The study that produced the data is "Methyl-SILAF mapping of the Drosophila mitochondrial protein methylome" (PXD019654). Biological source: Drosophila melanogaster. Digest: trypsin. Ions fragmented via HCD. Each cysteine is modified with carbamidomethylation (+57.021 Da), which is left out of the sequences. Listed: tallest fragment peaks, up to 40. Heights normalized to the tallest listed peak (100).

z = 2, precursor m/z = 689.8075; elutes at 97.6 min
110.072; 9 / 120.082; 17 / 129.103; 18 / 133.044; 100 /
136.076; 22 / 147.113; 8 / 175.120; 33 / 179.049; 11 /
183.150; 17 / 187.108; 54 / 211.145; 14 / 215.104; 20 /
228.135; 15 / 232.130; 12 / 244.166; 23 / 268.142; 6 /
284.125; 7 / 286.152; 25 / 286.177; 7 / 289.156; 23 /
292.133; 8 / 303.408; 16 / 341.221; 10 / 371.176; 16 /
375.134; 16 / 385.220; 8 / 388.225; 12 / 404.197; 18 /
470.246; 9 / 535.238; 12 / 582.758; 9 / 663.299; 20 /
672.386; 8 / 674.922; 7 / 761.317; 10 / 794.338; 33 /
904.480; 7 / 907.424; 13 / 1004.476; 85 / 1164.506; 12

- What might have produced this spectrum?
  DVCPLMQMCPK (confidence 99%)

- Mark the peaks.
  129.103,y1-H2O+
133.044,C(cam) immonium
147.113,y1+
183.150,int(PL-CO)
187.108,a2+
211.145,int(PL)
215.104,b2+
244.166,y2+
371.176,int(CPL)
375.134,b3+
404.197,y3+
470.246,int(VCPL)
535.238,y4+
582.758,y9++
663.299,y5+
761.317,int(PLMQMC)
794.338,y6+
907.424,y7+
1004.476,y8+
1164.506,y9+

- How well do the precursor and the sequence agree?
  Compared with the calculated m/z (689.8029), the error amounts to +6.6 ppm.

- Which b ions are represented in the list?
  b2 and b3.